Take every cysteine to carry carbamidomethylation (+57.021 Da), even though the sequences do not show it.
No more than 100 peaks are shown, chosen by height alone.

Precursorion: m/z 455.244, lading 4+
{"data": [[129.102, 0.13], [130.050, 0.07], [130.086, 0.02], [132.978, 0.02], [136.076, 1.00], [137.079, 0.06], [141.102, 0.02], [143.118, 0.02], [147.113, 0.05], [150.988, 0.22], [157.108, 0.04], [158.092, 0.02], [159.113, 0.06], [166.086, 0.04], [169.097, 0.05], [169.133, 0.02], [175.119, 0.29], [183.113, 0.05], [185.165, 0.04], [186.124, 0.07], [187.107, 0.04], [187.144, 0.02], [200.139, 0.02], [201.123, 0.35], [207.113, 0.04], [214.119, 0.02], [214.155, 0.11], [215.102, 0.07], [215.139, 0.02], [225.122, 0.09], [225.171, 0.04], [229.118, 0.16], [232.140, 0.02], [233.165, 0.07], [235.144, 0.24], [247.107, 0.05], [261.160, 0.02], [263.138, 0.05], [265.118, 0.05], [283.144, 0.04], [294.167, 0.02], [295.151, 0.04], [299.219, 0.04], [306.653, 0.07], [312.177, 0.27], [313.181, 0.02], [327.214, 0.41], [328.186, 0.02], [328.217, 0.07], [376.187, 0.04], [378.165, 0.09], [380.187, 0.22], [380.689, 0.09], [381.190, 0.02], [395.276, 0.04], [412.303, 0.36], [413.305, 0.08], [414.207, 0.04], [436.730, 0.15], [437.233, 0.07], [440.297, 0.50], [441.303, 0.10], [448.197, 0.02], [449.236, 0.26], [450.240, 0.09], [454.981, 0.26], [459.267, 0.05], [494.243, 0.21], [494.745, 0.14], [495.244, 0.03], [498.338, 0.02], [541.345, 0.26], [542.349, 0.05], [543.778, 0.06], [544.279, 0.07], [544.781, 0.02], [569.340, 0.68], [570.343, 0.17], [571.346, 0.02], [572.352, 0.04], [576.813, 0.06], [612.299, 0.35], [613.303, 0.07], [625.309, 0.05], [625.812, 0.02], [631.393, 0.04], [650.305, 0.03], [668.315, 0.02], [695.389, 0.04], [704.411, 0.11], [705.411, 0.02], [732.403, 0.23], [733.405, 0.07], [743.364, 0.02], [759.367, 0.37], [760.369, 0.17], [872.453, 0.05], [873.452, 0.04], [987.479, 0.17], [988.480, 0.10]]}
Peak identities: 175.119 y1+ +R; 312.177 y2+ +H; 449.236 y3+ +H; 225.122 y3++; 612.299 y4+ +Y; 306.653 y4++; 759.367 y5+ +F; 380.187 y5++; 872.453 y6+ +I; 436.730 y6++; 987.479 y7+ +D; 494.243 y7++; 543.778 y8++ +V; 625.309 y9++ +Y; 327.214 b3+ +RLG; 440.297 b4+ +L; 569.340 b5+ +E; 732.403 b6+ +Y; 157.108 y1-H2O+; 158.092 y1-NH3+; 294.167 y2-H2O+; 295.151 y2-NH3+; 299.219 a3+; 412.303 a4+; 541.345 a5+; 704.411 a6+; 187.107 VD-CO internal; 201.123 DI-CO internal; 215.102 VD internal; 229.118 DI internal; 233.165 IF-CO internal; 235.144 YV-CO internal; 261.160 IF internal; 263.138 YV internal; 328.186 VDI internal; 376.187 DIF internal; 378.165 YVD internal; 448.197 FYH internal; 136.076 immonium Y; 137.079 immonium Y isotope; 313.181 y2+ isotope; 328.217 b3+ isotope; 380.689 y5++ isotope; 381.190 y5++ 2nd isotope; 413.305 a4+ isotope; 437.233 y6++ isotope; 441.303 b4+ isotope; 450.240 y3+ isotope; 494.745 y7++ isotope; 495.244 y7++ 2nd isotope; 542.349 a5+ isotope; 544.279 y8++ isotope; 544.781 y8++ 2nd isotope; 570.343 b5+ isotope; 571.346 b5+ 2nd isotope; 613.303 y4+ isotope; 625.812 y9++ isotope; 705.411 a6+ isotope; 733.405 b6+ isotope; 760.369 y5+ isotope; 873.452 y6+ isotope; 988.480 y7+ isotope
Assignment: RLGLEYVDIFYHHR, probability 99%
Modifications: none
Formula: C85H124N24O21
Calculated monoisotopic mass: 1816.9373 Da
Share of listed intensity explained: 82%
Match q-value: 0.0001
Residues the ladder does not order: R1-G3

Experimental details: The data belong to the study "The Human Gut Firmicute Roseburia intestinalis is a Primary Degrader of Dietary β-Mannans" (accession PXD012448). Sample species: Roseburia intestinalis L1-82. Sample details: strain: L1-82; genome: PRJNA30005; medium: YCFA with 0.5% glucose; time: mid-exponential phase. Protein cleavage by trypsin. Which instrument and fragmentation? Q Exactive and HCD.